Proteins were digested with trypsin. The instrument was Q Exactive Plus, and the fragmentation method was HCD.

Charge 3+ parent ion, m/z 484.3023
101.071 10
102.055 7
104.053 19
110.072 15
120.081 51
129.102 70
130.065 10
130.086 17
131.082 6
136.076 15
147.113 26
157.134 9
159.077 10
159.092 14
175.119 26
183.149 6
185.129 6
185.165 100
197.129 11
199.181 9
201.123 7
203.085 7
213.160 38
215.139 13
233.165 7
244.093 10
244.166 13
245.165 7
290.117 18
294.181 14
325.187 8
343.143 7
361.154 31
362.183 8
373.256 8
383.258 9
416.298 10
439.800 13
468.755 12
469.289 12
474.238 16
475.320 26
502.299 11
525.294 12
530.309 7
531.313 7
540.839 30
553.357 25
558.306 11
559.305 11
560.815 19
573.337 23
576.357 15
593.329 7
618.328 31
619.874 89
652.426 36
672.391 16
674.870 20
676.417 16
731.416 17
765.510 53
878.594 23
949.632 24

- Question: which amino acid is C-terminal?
  R, arginine.

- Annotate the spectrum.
  175.119: y1, 416.298: y3, 553.357: y4, 652.426: y5, 765.510: y6, 383.258: y6^2+, 878.594: y7, 439.800: y7^2+, 949.632: y8, 475.320: y8^2+, 540.839: y9^2+, 576.357: y10^2+, 619.874: y11^2+, 676.417: y12^2+, 213.160: b2, 185.165: a2, 131.082: SA-28 internal, 157.134: AI-28 internal, 159.077: SA internal, 185.129: AI internal, 201.123: LS internal, 203.085: AM internal, 290.117: SAM internal, 361.154: SAMA internal, 104.053: imm(M), 110.072: imm(H)

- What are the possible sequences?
    VLSAMAIIVHKLR, probability 99%

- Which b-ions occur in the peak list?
  b2.